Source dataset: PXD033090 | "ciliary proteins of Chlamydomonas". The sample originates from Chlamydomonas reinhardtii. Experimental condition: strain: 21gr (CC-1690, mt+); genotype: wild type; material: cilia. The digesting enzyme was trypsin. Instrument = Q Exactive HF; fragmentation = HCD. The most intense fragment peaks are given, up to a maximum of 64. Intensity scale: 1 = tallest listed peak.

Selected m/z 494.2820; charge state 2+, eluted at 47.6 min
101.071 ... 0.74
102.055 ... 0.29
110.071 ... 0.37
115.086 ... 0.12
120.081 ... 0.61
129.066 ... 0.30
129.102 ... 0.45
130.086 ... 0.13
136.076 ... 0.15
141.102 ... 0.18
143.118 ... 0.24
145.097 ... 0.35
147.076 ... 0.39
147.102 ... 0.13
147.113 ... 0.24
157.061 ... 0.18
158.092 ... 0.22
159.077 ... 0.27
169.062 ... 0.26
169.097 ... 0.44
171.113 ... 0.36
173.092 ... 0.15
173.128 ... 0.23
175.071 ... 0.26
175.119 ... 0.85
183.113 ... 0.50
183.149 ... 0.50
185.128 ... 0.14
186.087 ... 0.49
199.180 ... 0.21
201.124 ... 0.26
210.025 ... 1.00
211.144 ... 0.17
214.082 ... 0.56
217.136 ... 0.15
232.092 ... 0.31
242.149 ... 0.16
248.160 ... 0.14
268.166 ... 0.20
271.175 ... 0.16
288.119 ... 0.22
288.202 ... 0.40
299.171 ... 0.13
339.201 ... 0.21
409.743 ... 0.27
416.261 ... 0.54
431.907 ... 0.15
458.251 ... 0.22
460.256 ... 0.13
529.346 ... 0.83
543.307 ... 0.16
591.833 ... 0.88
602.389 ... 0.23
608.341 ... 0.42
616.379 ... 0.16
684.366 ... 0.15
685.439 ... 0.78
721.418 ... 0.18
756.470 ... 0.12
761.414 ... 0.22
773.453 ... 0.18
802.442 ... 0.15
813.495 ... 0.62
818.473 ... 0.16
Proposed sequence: SSGAGVLGLAR
Confidence: high
Mods: none
Molecular formula: C41H74N14O14
Calculated monoisotopic mass: 986.5509 Da
Share of listed intensity explained: 31%
Backbone bonds with an ion: 6 of 10
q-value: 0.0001
Protein match: MIR domain-containing protein (CHLRE_16g665450v5, A0A2K3CTW4)
Residues: 1191-1201
Organism: Chlamydomonas reinhardtii
Precursor neutral mass: 986.549 Da
Order taken from the database: G5-V6, G8-A10
Fragment annotation: 175.119 y1, 529.346 y5, 685.439 y7, 813.495 y9, 214.082 b3-H2O, 416.261 y4, 186.087 int(GAG), 147.076 a2, 232.092 b3, 175.071 b2, 158.092 y1-NH3, 157.061 b2-H2O, 242.149 int(GLA), 756.470 y8